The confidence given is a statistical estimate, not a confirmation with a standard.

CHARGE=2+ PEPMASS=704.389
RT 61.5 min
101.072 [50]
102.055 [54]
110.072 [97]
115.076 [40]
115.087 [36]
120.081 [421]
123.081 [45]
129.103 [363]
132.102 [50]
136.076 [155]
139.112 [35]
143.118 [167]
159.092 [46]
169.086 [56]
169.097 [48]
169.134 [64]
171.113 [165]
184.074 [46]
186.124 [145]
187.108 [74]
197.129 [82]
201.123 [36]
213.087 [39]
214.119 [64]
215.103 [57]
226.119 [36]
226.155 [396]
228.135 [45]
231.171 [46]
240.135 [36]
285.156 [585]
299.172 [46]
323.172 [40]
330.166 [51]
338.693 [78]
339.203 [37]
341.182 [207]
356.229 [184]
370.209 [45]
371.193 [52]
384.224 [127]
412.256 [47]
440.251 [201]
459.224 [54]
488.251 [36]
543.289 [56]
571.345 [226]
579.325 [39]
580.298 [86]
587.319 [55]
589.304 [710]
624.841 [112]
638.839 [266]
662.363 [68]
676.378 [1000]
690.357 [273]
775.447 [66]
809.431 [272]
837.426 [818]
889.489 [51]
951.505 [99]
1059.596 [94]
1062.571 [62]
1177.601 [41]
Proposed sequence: RTSPTFFPKDVL (confidence 0.99)
Mods: none
Chemical formula: C66H102N16O18
Intensity explained: 42%
Neutral mass: 1406.763 Da
Order not shown by the fragments: R1-T5, P8-K9
Fragment matches: 132.102: y1 +L; 231.171: y2 +V; 571.345: y5 +PKD; 543.289: b5; 690.357: b6 +F; 837.426: b7 +F; 1062.571: b9 +PK; 1177.601: b10 +D; 589.304: b10++; 638.839: b11++ +V; 580.298: b10-H2O++; 662.363: a6; 809.431: a7; 341.182: internal-PKD; 440.251: internal-PKDV; 488.251: internal-FPKD; 120.081: F immonium

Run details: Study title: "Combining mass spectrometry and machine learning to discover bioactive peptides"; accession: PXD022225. Sample species: Mus musculus. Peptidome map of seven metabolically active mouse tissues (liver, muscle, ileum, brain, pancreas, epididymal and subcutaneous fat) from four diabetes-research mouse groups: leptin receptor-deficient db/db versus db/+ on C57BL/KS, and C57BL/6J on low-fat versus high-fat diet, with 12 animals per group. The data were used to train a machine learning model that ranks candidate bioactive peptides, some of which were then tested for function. Sample conditions: material: brain; strain: C57BL/KS; genotype: Lepr db/+; health: lean control; time: age 15 weeks. The peptides were analyzed without enzymatic digestion. Which fragmentation method? HCD.